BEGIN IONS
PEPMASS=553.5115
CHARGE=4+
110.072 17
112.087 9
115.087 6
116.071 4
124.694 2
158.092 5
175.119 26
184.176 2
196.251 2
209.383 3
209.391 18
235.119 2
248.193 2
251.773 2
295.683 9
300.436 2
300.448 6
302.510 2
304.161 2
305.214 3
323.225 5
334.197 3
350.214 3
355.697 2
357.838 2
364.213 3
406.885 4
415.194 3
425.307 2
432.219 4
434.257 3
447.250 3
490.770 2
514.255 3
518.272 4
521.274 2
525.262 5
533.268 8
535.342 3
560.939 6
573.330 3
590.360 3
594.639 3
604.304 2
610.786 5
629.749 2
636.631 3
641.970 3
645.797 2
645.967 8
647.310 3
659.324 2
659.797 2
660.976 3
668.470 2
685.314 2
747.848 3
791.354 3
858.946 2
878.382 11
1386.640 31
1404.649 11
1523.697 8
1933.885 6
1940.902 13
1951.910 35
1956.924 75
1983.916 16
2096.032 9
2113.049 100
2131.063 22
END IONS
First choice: [+304.2071]-ERHPS[+79.9663]WRSEETQER, probability 0.99
Molecular formula: C83[13C]7H141N28[15N]2O33P; Theoretical neutral mass: 2210.0190 Da; Error: -1.0 ppm; Cleavages seen: 10 of 13; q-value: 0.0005; Protein: Eukaryotic translation initiation factor 4B (EIF4B, P23588); Protein positions: 402-415; Neutral mass: 2210.017 Da; Order not fixed by the main ion series: P4-S5, W6-R7
Annotation:
175.119  y1
304.161  y2
432.219  y3
533.268  y4
791.354  y6
878.382  y7
610.786  y9 2+
434.257  b1
590.360  b2
295.683  b2 2+
364.213  b3 2+
636.631  b12 3+
158.092  y1-NH3
415.194  y3-NH3
1386.640  y11-H3PO4
1523.697  y12-H3PO4
573.330  b2-NH3
355.697  b3-NH3 2+
447.250  b5-H3PO4 2+
110.072  imm. H
112.087  imm. R-NH3
305.214  intact tag

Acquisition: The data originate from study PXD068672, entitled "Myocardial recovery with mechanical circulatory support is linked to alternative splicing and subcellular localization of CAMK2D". This one is from Homo sapiens. Sample conditions: material: left ventricular myocardium. For digestion, trypsin was used. Spectrometer: Q Exactive HF-X. Fragment m/z values are singly charged equivalents where a charge could be assigned, and as recorded otherwise.